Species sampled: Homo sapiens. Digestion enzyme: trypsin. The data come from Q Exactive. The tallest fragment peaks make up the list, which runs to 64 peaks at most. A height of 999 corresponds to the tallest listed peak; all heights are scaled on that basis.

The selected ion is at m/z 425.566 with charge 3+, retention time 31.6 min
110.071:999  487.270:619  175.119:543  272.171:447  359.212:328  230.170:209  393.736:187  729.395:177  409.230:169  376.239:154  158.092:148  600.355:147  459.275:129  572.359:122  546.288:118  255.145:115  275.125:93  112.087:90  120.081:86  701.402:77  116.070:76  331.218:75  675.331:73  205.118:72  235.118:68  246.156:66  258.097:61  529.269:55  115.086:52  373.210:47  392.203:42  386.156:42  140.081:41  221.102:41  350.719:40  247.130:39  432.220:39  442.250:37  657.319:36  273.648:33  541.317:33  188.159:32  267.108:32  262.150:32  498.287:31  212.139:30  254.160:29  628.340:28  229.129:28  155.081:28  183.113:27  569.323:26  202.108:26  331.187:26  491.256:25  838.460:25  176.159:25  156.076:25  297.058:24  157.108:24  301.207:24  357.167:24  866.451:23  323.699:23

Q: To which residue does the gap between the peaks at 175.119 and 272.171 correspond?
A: Between the peaks lies a gap of 97.052, matching proline (P), for which the residue mass is 97.053.

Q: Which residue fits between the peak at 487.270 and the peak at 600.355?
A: The two peaks differ by 113.085; this matches leucine or isoleucine (L/I), residue mass 113.084.

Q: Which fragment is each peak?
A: 175.119 [y1], 272.171 [y2], 409.230 [y3], 205.118 [y3++], 546.288 [y4], 273.648 [y4++], 675.331 [y5], 359.212 [b1], 487.270 [b2], 600.355 [b3], 729.395 [b4], 866.451 [b5], 157.108 [y1-H2O], 158.092 [y1-NH3], 254.160 [y2-H2O], 255.145 [y2-NH3], 392.203 [y3-NH3], 657.319 [y5-H2O], 331.218 [a1], 459.275 [a2], 572.359 [a3], 701.402 [a4], 838.460 [a5], 235.118 [int HP], 247.130 [int HH-CO], 267.108 [int EH], 275.125 [int HH], 110.071 [immonium H], 112.087 [immonium R-NH3], 230.170 [tag ion]

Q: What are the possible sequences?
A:
  [TMT6plex]-EQIEHHPR (prob. 0.99)

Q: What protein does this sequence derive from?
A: Kinesin-like protein KIF15 (KIF15, Q9NS87), residues 502 to 509.

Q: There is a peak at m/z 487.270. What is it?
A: Ion: b2. m/z: 487.270. Corresponds to the first 2 residues (EQ), charge 1+.

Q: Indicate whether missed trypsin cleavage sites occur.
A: No.